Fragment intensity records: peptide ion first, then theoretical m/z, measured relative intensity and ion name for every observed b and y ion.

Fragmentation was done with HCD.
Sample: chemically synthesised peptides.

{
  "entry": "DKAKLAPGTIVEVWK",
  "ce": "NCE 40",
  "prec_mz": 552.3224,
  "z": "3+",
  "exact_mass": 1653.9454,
  "peak_list": [[147.1128, 619, "y1"], [244.1292, 170, "b2"], [314.1949, 20, "b6++"], [315.1663, 170, "b3"], [330.6894, 20, "y5++"], [333.1921, 999, "y2"], [432.2605, 370, "y3"], [441.7558, 70, "b9++"], [443.2613, 160, "b4"], [498.2979, 70, "b10++"], [514.7924, 80, "y9++"], [556.3453, 70, "b5"], [561.3031, 430, "y4"], [627.3824, 320, "b6"], [660.3715, 609, "y5"], [773.4556, 180, "y6"], [781.4567, 60, "b8"], [874.5033, 70, "y7"], [882.5043, 180, "b9"], [931.5247, 150, "y8"], [995.5884, 60, "b10"], [1028.5775, 100, "y9"]]
}

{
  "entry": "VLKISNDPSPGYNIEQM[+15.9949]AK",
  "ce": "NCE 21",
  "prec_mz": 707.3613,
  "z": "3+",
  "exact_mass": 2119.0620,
  "peak_list": [[147.1128, 20, "y1"], [213.1598, 120, "b2"], [368.1889, 30, "y6++"], [434.2504, 30, "b8++"], [477.7664, 60, "b9++"], [493.2439, 40, "y4"], [554.8035, 30, "b11++"], [583.7792, 999, "y10++"], [622.2865, 160, "y5"], [636.3351, 80, "b12++"], [655.4138, 40, "b6"], [675.8215, 220, "y12++"], [693.3566, 80, "b13++"], [733.3350, 80, "y13++"], [735.3705, 110, "y6"], [749.8986, 60, "b14++"], [770.4407, 120, "b7"], [814.4199, 30, "b15++"], [849.4135, 140, "y7"], [1011.0040, 30, "y18++"], [1012.4768, 30, "y8"], [1069.4983, 60, "y9"], [1108.5997, 30, "b11"], [1166.5510, 190, "y10"], [1271.6631, 40, "b12"]]
}

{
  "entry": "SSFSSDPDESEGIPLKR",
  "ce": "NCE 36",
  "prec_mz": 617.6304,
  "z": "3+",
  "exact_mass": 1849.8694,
  "peak_list": [[175.0713, 190, "b2"], [175.1190, 180, "y1"], [257.1790, 80, "y4++"], [303.2139, 60, "y2"], [322.1397, 50, "b3"], [409.1718, 20, "b4"], [416.2980, 50, "y3"], [513.3508, 999, "y4"], [514.7904, 90, "y9++"], [572.3038, 20, "y10++"], [620.8303, 809, "y11++"], [626.4348, 50, "y5"], [678.3437, 50, "y12++"], [683.4563, 450, "y6"], [721.8597, 40, "y13++"], [765.3757, 80, "y14++"], [812.4988, 230, "y7"], [838.9099, 40, "y15++"], [899.5309, 420, "y8"], [1028.5735, 190, "y9"], [1143.6005, 170, "y10"], [1240.6532, 210, "y11"]]
}